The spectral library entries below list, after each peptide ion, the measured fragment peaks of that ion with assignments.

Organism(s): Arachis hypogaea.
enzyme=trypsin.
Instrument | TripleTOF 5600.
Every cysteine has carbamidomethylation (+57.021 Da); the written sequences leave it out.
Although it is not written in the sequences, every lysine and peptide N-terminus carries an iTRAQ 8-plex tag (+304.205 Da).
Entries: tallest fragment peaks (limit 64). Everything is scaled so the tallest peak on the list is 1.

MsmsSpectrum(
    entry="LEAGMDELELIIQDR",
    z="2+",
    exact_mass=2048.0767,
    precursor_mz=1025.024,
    m_z=np.array([143.097,145.106,147.106,175.116,201.181,219.186,255.088,304.222,305.205,390.303,401.179,404.281,418.200,418.296,451.317,508.333,532.345,547.324,547.345,618.378,623.364,660.401,675.401,757.467,774.481,886.515,921.476,1016.037,1016.066,1050.519,1128.611,1128.653,1130.678,1162.590,1243.653,1292.635,1374.716,1431.709,1431.738,1431.779,2049.110]),
    intensity=np.array([0.01,0.02,0.01,0.04,0.02,0.02,0.01,0.01,0.02,0.02,0.01,0.02,0.01,0.06,0.01,0.03,0.02,0.04,0.03,0.02,0.02,0.01,0.01,0.03,0.01,0.02,0.03,0.01,0.01,0.01,0.02,0.03,0.02,0.01,0.02,0.02,0.01,0.01,0.03,0.01,1.00]),
    ann=["","","","y1","","","","","","a1","y3-NH3","","y3","b1","","","","","b2","b3","","","b4","y6","","y7","b6","p-H2O++","","b7","y9","","","","y10","b9","y11","y12","","",""]
)
Confidence: 99%

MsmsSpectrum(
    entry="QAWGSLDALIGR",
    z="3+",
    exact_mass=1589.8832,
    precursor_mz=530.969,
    m_z=np.array([130.062,132.078,136.072,145.098,155.078,159.088,173.125,175.116,183.112,187.081,201.123,201.180,215.115,217.132,232.142,235.145,255.085,259.088,300.158,302.153,304.224,305.215,315.170,328.192,345.214,345.234,346.224,374.168,375.244,376.238,433.257,433.273,450.255,451.322,458.298,476.308,478.255,489.290,490.288,504.297,504.323,529.328,529.347,529.365,564.355,572.307,572.338,589.335,589.354,589.378,590.371,591.343,644.358,644.380,676.437,688.425,747.412,757.480,763.415,816.416,892.452,901.481,901.502,901.571]),
    intensity=np.array([0.33,0.20,0.86,0.10,0.17,1.00,0.12,0.47,0.14,0.24,0.12,0.21,0.18,0.12,0.12,0.16,0.27,0.20,0.09,0.15,0.08,0.14,0.17,0.08,0.12,0.12,0.08,0.10,0.09,0.12,0.44,0.65,0.10,0.09,0.09,0.09,0.14,0.14,0.44,0.30,0.14,0.10,0.43,0.11,0.09,0.09,0.08,0.65,0.60,0.22,0.09,0.09,0.17,0.30,0.10,0.13,0.12,0.11,0.10,0.10,0.10,0.12,0.09,0.08]),
    ann=["","","","","","","","","","","","","y2-NH3","","y2","","","","LDA internal","","","intact tag","","","","","","","","","","b1","","","","","","","","","","","y5","","","","","","","","","","","y6","","","b4","","","","","","",""]
)
Confidence: 99%

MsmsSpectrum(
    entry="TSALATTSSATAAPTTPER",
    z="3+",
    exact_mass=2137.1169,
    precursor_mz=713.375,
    m_z=np.array([110.070,136.075,143.098,145.098,147.107,160.085,161.109,163.104,173.095,175.115,185.088,201.181,219.188,221.194,226.117,227.100,282.142,305.211,323.183,323.213,323.228,362.231,384.194,401.208,402.196,406.256,451.331,458.230,475.285,493.290,502.251,564.316,564.343,603.305,605.392,647.325,677.391,677.423,700.347,700.376,748.441,748.444,748.460,748.493,771.383,771.408,771.438,779.429,805.490,831.465,831.507,842.407,842.435,842.465,844.409,932.519,943.491,943.525,950.536,1014.535,1019.589,1101.574,1188.598,1424.702]),
    intensity=np.array([0.28,0.20,0.12,0.18,0.18,0.20,0.16,0.15,0.21,0.30,0.20,0.26,0.28,0.14,0.13,0.12,0.11,0.14,0.15,0.20,0.14,0.11,0.28,0.11,0.10,0.13,0.12,0.11,0.17,0.18,0.10,0.58,0.27,0.11,0.14,0.11,0.37,0.58,0.32,1.00,0.38,0.17,0.35,0.13,0.30,0.37,0.14,0.11,0.12,0.18,0.18,0.11,0.33,0.12,0.11,0.17,0.22,0.33,0.14,0.14,0.14,0.16,0.11,0.12]),
    ann=["","","","","","","","","","","","","","","","","","intact tag","","","","","y3-NH3","y3","","b1","","","b2-H2O","b2","","","","y5","","","","b4","","y6","","b5","","","","y7","","","","","","","y8","","","b7-H2O","y9","","b7","y10","","y11","y12",""]
)
Confidence: 99%